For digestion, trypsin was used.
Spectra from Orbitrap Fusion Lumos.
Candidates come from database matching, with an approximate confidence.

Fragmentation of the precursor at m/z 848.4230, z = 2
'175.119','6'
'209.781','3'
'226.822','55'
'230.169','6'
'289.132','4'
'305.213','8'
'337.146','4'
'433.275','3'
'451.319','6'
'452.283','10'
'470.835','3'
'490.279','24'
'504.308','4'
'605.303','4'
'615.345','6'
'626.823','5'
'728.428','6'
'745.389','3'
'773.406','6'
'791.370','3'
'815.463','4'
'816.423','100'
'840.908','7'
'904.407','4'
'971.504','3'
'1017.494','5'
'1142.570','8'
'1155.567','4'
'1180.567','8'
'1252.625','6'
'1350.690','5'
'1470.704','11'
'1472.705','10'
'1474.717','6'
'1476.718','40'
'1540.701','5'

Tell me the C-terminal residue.
R = arginine.

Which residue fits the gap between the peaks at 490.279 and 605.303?
The spacing comes out at 115.024. That corresponds to aspartate (D), residue mass 115.027.

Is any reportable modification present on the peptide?
Yes, it has a TMTpro tag on the N-terminus and oxidation on M5.

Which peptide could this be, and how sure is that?
  [TMTpro]-FYLSM[Oxidation]EDALMR: confident

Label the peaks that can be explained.
y1 (175.119), y2-NH3 (289.132), intact tag (305.213), b1 (452.283), y4 (490.279), y5 (605.303), b2 (615.345), b3 (728.428), b4 (815.463), precursor-CH4SO^2+ (816.423), b7-CH4SO (1142.570), y10-CH4SO (1180.567)